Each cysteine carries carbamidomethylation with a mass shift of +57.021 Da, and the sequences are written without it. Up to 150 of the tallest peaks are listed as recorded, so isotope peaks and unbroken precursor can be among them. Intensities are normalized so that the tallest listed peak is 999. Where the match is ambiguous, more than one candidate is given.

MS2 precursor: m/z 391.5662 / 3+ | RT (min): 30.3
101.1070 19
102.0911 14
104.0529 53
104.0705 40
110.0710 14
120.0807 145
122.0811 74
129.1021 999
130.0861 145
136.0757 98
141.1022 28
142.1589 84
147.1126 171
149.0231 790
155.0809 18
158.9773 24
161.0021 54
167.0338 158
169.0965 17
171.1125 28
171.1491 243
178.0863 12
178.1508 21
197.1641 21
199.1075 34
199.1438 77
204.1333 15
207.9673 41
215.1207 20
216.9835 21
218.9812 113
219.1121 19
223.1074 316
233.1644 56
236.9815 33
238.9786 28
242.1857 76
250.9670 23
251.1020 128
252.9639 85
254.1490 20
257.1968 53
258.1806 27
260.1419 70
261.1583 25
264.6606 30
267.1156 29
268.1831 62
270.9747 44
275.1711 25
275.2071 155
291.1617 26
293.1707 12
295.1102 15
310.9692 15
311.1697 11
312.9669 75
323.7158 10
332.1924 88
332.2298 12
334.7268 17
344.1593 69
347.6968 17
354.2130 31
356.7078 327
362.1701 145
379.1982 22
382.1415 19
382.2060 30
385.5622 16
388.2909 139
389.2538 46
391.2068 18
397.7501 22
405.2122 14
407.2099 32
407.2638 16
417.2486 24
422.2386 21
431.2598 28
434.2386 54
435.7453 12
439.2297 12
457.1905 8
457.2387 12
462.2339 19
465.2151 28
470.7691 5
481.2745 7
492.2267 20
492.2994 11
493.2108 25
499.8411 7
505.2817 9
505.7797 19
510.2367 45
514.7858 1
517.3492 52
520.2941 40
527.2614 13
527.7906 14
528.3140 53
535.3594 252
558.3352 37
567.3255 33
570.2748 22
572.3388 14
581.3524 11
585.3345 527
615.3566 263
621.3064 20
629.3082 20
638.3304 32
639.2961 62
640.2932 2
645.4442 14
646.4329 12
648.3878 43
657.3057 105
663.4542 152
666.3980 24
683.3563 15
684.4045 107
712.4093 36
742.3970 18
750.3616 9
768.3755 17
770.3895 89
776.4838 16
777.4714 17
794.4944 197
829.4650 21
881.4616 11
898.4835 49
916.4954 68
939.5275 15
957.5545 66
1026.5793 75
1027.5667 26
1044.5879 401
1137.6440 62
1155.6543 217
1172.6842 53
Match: KSYMKFLKK, probability 0.99
Modifications: none | Mass error: -1.7 ppm | Intensity explained: 41% | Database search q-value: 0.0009 | Observed mass: 1171.677 Da | Order not shown by the fragments: none
Identified fragments:
- y(1)-H2O, 129.1021
- y(8), 1044.5879
- y(4), 535.3594
- y(6), 794.4944
- y(1), 147.1126
- y(2), 275.2071
- y(5), 663.4542
- b(3)-NH3, 362.1701
- imm. F, 120.0807
- y(1)-NH3, 130.0861
- y(3), 388.2909
- imm. Y, 136.0757
- b(8), 1026.5793
- y(7), 957.5545
- y(4)^2, 268.1831
- y(2)-H2O, 257.1968
- p, 1172.6842
- imm. M, 104.0529
- y(4)-H2O, 517.3492
- b(7), 898.4835
- int. KFL, 389.2538
- b(4), 510.2367
- int. MKFL, 520.2941
- b(2)-NH3, 199.1075
- int. MKF, 407.2099
- b(5), 638.3304
- y(2)-NH3, 258.1806
- y(8)-NH3, 1027.5667
- b(4)-NH3, 493.2108
- int. YMKF, 570.2748
- y(6)^2, 397.7501
- b(3), 379.1982
- b(4)-H2O, 492.2267
- b(5)-NH3, 621.3064
- int. SYM, 382.1415
- a(1), 101.1070
- b(6)-NH3, 768.3755
- y(6)-NH3, 777.4714
- p-H2O^3, 385.5622
- y(5)^2, 332.2298
- y(5)-NH3, 646.4329
- b(7)-NH3, 881.4616
- y(5)-NH3^2, 323.7158
- b(8)-NH3^2, 505.2817
- y(7)-NH3^2, 470.7691

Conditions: Species: Homo sapiens. Digestion protocol: none (no protease). Instrument: Orbitrap Fusion Lumos.